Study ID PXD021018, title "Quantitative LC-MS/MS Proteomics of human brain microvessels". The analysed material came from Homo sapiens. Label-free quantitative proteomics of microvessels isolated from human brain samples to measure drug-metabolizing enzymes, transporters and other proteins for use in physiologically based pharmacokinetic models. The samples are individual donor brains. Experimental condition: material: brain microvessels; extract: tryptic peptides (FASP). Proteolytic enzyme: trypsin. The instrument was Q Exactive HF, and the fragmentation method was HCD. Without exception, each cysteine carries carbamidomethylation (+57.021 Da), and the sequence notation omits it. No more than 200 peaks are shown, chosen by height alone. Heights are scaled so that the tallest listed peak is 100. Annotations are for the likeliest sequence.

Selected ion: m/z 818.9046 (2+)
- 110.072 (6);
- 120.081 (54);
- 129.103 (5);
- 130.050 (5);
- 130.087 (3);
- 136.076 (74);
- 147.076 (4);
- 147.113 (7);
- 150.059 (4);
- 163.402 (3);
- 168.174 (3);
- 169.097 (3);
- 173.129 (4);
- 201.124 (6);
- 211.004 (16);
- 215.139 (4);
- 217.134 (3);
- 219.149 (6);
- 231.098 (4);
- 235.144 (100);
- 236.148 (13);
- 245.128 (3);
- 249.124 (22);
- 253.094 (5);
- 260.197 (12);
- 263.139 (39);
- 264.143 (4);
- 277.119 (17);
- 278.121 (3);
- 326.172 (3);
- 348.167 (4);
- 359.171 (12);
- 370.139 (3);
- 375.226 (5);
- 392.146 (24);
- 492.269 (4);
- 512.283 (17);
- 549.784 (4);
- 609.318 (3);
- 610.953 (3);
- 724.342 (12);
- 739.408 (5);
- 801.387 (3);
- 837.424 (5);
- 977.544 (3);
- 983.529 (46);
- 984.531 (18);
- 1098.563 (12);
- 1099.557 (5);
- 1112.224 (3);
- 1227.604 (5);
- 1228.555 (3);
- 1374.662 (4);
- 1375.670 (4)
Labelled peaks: 147.113 y1 +K, 260.197 y2 +L, 375.226 y3 +D, 512.283 y4 +H, 739.408 y6 +NI, 983.529 y8 +PF, 492.269 y8 2+, 1098.563 y9 +D, 549.784 y9 2+, 1227.604 y10 +E, 1374.662 y11 +F, 263.139 b2 +YV, 129.103 y1-H2O, 130.087 y1-NH3, 245.128 b2-H2O, 235.144 a2, 249.124 int(FE-CO), 253.094 int(HD), 277.119 int(FE), 359.171 int(PFN), 392.146 int(FED), 609.318 int(PFNIH), 724.342 int(PFNIHD), 110.072 imm(H), 120.081 imm(F), 136.076 imm(Y), 236.148 a2 isotope, 264.143 b2 isotope, 278.121 int(FE) isotope, 984.531 y8 isotope, 1099.557 y9 isotope, 1375.670 y11 isotope
Best candidate: YVFEDPFNIHDLK, probability 0.99
Calculated monoisotopic mass: 1635.7933 Da
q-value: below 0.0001
Protein's organism: Homo sapiens
Peptide ends: one end was not made by the enzyme